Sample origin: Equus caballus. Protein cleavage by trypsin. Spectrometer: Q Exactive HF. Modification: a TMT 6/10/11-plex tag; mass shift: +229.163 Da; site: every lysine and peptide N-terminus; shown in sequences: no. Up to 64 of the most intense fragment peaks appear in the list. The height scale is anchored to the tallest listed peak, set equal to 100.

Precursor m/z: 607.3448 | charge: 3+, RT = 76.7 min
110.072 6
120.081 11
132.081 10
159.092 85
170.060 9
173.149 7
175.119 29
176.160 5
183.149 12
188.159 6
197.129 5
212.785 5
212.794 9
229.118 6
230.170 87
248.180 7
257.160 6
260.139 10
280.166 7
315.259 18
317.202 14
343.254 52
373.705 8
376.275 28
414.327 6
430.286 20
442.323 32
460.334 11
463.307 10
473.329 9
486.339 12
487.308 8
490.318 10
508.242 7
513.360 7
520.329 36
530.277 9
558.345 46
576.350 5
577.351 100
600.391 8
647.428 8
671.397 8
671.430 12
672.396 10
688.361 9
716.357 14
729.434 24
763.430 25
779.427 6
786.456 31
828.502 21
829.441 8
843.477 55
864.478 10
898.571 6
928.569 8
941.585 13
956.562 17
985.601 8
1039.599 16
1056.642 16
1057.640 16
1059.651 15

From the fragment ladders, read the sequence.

For the precursor at m/z 607.3448 in charge state 3+, the neutral mass is 1819.013 Da.

The y ions, taken from the C-terminus, build up from water plus a proton (19.018):
y1 376.275: +357.257 = K(+229.16)
y2 463.307: +87.032 = S
y3 520.329: +57.022 = G
y4 577.351: +57.022 = G
y5 763.430: +186.079 = W
y6 864.478: +101.048 = T
Difference between MH+ and the last y ion: 955.54 = an unresolved gap

Reading from the N-terminal end, the b series starts at a proton (1.007):
b1 317.202: +316.195 = S with the terminal +229.16
b2 430.286: +113.084 = L/I
b3 558.345: +128.059 = Q
b4 671.430: +113.085 = L/I
b5 786.456: +115.026 = D
b6 843.477: +57.021 = G
b7 956.562: +113.085 = L/I

We match the spectrum to SIQLDGLTWGGSK, calculated mass 1819.025 Da. Telling L from I takes more than these masses.

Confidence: confident, 99%
Peaks accounted for: [(577.351, "y4"), (230.170, "whole tag"), (159.092, "immonium W"), (843.477, "b6"), (558.345, "b3"), (520.329, "y3"), (786.456, "b5"), (376.275, "y1"), (763.430, "y5"), (430.286, "b2"), (956.562, "b7"), (1039.599, "b8-H2O"), (317.202, "b1"), (671.430, "b4"), (463.307, "y2"), (864.478, "y6"), (928.569, "a7"), (373.705, "y5-NH3 2+"), (229.118, "int. LD")]
Looks chimeric with: SGLLEVLVR (2+, m/z 607.88): y1 175.119, y4 486.339, b3 487.308, b4 600.391, b5 729.434, b6 828.502, y8 898.571, b7 941.585